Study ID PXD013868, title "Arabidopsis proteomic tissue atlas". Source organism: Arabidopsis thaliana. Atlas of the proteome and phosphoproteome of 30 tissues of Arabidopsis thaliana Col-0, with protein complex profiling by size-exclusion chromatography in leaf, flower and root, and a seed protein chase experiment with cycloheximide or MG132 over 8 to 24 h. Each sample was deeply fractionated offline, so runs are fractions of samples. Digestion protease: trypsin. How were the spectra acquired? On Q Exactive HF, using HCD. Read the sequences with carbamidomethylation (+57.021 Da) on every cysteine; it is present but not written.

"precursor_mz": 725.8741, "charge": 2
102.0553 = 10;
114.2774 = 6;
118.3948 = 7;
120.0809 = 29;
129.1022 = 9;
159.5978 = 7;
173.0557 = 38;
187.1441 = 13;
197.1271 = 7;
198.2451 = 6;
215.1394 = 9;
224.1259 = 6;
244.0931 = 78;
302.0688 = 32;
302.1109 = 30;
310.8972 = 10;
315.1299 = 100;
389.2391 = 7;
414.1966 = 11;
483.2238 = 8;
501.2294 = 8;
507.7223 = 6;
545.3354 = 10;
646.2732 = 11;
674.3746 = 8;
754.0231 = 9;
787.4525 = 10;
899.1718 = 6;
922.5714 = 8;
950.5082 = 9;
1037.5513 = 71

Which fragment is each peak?
315.1299 -> b3, 244.0931 -> b2, 1037.5513 -> y9, 173.0557 -> b1, 414.1966 -> b4, 545.3354 -> y5, 787.4525 -> y7, 102.0553 -> imm. E, 129.1022 -> y1-H2O, 950.5082 -> y8, 501.2294 -> b5, 674.3746 -> y6, 483.2238 -> b5-H2O, 389.2391 -> y3

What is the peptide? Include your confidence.
1. (+43.01)-EAAVSYLEGVIEK - 0.90

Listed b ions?
b1, b2, b3, b4 and b5.

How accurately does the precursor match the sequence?
Expected m/z 725.8748; deviation -1.0 ppm.

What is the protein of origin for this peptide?
26S proteasome non-ATPase regulatory subunit 13 homolog B (RPN9B, Q8GYA6), residues 90 to 102; number of other genes with the same peptide: 2.